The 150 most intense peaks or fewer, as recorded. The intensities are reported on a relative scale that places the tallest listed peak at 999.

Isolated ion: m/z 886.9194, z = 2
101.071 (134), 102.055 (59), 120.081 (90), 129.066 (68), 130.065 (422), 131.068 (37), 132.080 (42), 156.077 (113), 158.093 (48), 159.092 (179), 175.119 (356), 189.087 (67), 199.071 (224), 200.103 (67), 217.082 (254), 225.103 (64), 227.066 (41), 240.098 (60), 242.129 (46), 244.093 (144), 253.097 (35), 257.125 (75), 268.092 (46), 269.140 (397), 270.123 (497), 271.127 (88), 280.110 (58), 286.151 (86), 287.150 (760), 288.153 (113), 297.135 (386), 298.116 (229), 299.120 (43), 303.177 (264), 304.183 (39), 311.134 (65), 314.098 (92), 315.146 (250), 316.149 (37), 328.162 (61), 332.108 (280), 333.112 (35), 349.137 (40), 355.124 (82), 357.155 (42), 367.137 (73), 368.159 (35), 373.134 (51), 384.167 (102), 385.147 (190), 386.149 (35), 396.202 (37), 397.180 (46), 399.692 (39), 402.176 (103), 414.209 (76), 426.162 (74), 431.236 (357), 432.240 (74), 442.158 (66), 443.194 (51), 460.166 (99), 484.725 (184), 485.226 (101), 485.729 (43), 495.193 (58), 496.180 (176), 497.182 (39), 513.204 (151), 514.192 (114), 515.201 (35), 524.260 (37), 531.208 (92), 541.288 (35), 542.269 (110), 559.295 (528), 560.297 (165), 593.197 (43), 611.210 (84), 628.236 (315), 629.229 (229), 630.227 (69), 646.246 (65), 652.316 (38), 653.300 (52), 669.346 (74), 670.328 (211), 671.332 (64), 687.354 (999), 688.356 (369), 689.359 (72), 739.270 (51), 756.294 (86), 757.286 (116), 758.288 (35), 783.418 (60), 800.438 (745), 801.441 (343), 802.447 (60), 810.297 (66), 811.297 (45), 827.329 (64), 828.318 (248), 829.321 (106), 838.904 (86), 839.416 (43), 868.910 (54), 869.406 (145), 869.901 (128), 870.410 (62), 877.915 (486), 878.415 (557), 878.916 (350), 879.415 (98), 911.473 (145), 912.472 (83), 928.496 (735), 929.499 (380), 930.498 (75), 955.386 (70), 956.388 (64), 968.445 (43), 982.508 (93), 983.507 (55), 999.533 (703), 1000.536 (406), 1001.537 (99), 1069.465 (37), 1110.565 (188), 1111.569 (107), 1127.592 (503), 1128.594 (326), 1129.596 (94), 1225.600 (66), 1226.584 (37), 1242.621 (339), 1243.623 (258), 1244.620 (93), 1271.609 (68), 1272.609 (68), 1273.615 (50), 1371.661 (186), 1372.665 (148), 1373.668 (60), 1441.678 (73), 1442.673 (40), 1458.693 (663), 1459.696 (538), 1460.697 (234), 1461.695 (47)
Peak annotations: y1 175.12, y2 303.18, y3 431.24, y4 559.30, y5 687.35, y6 800.44, y7 928.50, y8 999.53, y9 1127.59, y10 1242.62, y11 1371.66, y12 1458.69, b2 315.15, b3 402.18, b5 646.25, y1-NH3 158.09, y2-NH3 286.15, y3-NH3 414.21, y4-H2O 541.29, y4-NH3 542.27, y5-NH3 670.33, y6-NH3 783.42, y7-NH3 911.47, y8-NH3 982.51, y9-NH3 1110.57, y10-NH3 1225.60, y12-NH3 1441.68, b2-H2O 297.14, b2-NH3 298.12, b3-H2O 384.17, b3-NH3 385.15, b4-H2O 513.20, b4-NH3 514.19, b5-H2O 628.24, b6-H2O 756.29, b6-NH3 757.29, b7-H2O 827.33, b7-NH3 828.32, b8-H2O 955.39, b9-NH3 1069.47, a1 101.07, a2 287.15, precursor-H2O 2+ 877.92, internal SE-CO 189.09, internal SE-H2O 199.07, internal QA 200.10, internal SE 217.08, internal DQ 244.09, internal QQ 257.13, internal SED-H2O 314.10, internal QAQ 328.16, internal SED 332.11, internal EDQ-H2O 355.12, internal EDQ 373.13, internal SEDQ 460.17, E immonium 102.06, W immonium 159.09, a2 isotope 288.15, b2-NH3 isotope 299.12, y2 isotope 304.18, b2 isotope 316.15, internal SED isotope 333.11, b3-NH3 isotope 386.15, y3 isotope 432.24, b4-NH3 isotope 515.20, y4 isotope 560.30, y5-NH3 isotope 671.33, y5 isotope 688.36, y5 2nd isotope 689.36, b6-NH3 isotope 758.29, y6 isotope 801.44, y6 2nd isotope 802.45, b7-NH3 isotope 829.32, precursor-H2O 2+ isotope 878.42, precursor-H2O 2+ 2nd isotope 878.92, precursor-H2O 2+ 3rd isotope 879.42, y7-NH3 isotope 912.47, y7 isotope 929.50, y7 2nd isotope 930.50, b8-H2O isotope 956.39, y8-NH3 isotope 983.51, y8 isotope 1000.54, y8 2nd isotope 1001.54, y9-NH3 isotope 1111.57, y9 isotope 1128.59, y9 2nd isotope 1129.60, y10 isotope 1243.62, y10 2nd isotope 1244.62, y11 isotope 1372.67, y11 2nd isotope 1373.67, y12-NH3 isotope 1442.67, y12 isotope 1459.70, y12 2nd isotope 1460.70, y12 3rd isotope 1461.70
Peptide: QWSEDQAQIQQQQR, almost certain
Matched intensity: 79%

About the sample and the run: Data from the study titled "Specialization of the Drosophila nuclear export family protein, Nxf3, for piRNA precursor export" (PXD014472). Origin (species): Drosophila melanogaster. Conditions of this sample: strain: w1118; material: ovary; genotype: wild type (control); time: 3-5 days old; treatment: Nxf3 immunoprecipitation; extract: anti-Nxf3 immunoprecipitate, on-bead trypsin digest. Peptides were produced with trypsin as the protease. Spectra from Q Exactive HF, fragmentation method HCD.